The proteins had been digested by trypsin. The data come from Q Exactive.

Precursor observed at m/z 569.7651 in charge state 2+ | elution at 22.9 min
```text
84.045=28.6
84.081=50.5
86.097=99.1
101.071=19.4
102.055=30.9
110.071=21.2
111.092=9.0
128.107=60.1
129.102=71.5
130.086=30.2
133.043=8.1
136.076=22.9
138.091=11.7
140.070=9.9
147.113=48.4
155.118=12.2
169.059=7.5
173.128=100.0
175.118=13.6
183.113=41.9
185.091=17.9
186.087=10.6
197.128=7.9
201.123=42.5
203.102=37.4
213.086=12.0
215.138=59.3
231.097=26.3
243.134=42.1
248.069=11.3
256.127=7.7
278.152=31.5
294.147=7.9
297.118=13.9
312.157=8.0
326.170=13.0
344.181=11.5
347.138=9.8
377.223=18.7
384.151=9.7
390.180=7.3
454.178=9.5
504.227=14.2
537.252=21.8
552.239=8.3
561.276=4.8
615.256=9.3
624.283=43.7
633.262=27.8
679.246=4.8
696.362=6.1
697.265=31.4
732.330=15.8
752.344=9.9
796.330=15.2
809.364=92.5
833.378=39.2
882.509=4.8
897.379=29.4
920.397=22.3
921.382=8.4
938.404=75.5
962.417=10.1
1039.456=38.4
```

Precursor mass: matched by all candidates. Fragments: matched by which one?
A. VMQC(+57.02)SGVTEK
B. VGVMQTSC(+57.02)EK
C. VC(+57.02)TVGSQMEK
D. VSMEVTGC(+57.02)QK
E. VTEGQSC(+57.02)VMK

E fits best. Compare the matched b and y ions: 2 for A, 2 for B, 3 for C, 2 for D and 10 for E.

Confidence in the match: firm
Assignments:
ion	m/z
immonium E-H2O	84.045
immonium K-NH3	84.081
immonium Q	101.071
immonium E	102.055
y1-H2O+	129.102
y1-NH3+	130.086
immonium C(cam)	133.043
y1+	147.113
a2+	173.128
b2-H2O+	183.113
b2+	201.123
y2+	278.152
b3-H2O+	312.157
SC(+57.02)V internal	347.138
y3+	377.223
y4+	537.252
y5+	624.283
y6+	752.344
y7+	809.364
y8-H2O+	920.397
y8-NH3+	921.382
y8+	938.404
y9+	1039.456